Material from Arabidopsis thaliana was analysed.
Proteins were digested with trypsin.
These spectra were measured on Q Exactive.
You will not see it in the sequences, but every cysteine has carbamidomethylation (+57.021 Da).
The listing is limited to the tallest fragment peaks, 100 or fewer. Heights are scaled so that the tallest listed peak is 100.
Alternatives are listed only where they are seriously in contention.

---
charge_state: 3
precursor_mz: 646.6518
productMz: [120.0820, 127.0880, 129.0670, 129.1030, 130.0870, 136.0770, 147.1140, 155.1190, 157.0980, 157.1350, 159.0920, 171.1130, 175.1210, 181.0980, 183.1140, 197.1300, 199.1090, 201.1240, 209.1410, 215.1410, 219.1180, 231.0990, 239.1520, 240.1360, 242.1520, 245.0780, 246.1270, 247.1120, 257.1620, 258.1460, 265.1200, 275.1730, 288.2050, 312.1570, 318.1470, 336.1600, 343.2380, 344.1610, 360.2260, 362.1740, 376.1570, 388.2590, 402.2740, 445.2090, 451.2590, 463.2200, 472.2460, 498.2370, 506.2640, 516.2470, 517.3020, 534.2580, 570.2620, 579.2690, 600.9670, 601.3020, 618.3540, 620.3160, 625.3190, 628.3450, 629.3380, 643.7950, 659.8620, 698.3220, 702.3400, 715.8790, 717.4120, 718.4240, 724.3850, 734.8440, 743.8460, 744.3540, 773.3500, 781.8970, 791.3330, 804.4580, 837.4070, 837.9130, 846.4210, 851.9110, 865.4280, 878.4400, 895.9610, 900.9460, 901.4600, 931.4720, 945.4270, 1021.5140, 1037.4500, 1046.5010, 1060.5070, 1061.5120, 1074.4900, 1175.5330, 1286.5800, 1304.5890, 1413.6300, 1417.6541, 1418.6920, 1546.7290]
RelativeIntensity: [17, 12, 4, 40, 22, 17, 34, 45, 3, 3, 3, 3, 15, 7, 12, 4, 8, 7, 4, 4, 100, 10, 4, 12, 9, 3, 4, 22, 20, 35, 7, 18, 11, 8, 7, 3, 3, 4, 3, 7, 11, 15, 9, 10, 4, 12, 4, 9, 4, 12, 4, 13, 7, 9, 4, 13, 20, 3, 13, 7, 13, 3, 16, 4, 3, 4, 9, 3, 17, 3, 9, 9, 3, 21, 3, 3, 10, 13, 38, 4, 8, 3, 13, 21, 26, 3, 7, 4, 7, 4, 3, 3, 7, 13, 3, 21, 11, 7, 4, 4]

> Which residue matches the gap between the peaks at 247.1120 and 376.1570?
They sit 129.0450 apart, and that matches glutamate (E) (residue mass 129.0426).

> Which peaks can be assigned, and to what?
| m/z | ion |
|---|---|
| 120.08 | Imm-F |
| 129.10 | y1-H2O |
| 130.09 | y1-NH3 |
| 147.11 | y1 |
| 183.11 | b2-CH4SO |
| 201.12 | int. VT |
| 219.12 | a2 |
| 231.10 | int. TE |
| 242.15 | int. IQ |
| 245.08 | int. ED |
| 247.11 | b2 |
| 257.16 | y2-H2O |
| 258.15 | y2-NH3 |
| 275.17 | y2 |
| 312.16 | b3-CH4SO |
| 376.16 | b3 |
| 388.26 | y3 |
| 451.26 | y8²⁺ |
| 472.25 | int. TEIQ |
| 517.30 | y4 |
| 618.35 | y5 |
| 625.32 | parent-CH4SO³⁺ |
| 659.86 | y11²⁺ |
| 715.88 | y12-NH3²⁺ |
| 717.41 | y6 |
| 724.39 | y12²⁺ |
| 781.90 | y13²⁺ |
| 804.46 | y7 |
| 837.41 | y14-H2O²⁺ |
| 837.91 | y14-NH3²⁺ |
| 846.42 | y14²⁺ |
| 895.96 | y15²⁺ |
| 1037.45 | b8 |

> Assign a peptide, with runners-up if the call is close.
1. M(+15.99)VEDEFRNPSVTEIQK (0.99)

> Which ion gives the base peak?
At m/z 219.1180 the ion is a2, which denotes the first 2 residues (MV), charge 1+, minus CO.

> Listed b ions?
b2, b3 and b8.

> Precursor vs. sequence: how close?
theoretical_mz=646.6473; error=+7.0 ppm.

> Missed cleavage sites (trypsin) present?
1, C-terminal to R7.